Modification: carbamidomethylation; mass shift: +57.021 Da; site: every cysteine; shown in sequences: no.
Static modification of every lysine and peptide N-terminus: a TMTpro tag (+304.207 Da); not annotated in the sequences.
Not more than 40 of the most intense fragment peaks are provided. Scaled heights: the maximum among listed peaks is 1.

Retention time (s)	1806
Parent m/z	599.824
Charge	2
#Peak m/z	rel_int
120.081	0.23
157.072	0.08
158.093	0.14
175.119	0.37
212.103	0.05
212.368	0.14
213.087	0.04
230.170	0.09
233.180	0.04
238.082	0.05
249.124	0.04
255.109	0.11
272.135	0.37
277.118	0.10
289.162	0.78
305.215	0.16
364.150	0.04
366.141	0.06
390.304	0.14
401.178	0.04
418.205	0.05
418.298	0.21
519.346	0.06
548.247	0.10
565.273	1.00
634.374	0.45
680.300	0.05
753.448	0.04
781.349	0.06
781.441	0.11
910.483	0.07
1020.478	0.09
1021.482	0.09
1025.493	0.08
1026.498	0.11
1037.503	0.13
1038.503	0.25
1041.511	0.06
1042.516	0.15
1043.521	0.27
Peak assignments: [(175.119, "y1 +R"), (289.162, "y2 +N"), (418.205, "y3 +E"), (565.273, "y4 +F"), (680.300, "y5 +D"), (781.349, "y6 +T"), (418.298, "b1 +I"), (519.346, "b2 +T"), (634.374, "b3 +D"), (781.441, "b4 +F"), (910.483, "b5 +E"), (158.093, "y1-NH3"), (272.135, "y2-NH3"), (401.178, "y3-NH3"), (548.247, "y4-NH3"), (390.304, "a1"), (753.448, "a4"), (249.124, "internal-FE-CO"), (277.118, "internal-FE"), (364.150, "internal-TDF"), (120.081, "imm. F"), (305.215, "whole tag")]
Best match: ITDFENR [99%]
Bonds covered: 6 of 6

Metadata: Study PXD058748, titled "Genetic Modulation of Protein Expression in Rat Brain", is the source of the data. Organism(s): Rattus norvegicus. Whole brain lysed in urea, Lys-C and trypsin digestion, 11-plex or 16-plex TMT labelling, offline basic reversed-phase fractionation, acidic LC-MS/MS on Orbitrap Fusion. Recorded for this sample: material: whole brain. The protein sample was treated with trypsin for digestion. Spectra were recorded on Orbitrap Fusion using HCD fragmentation.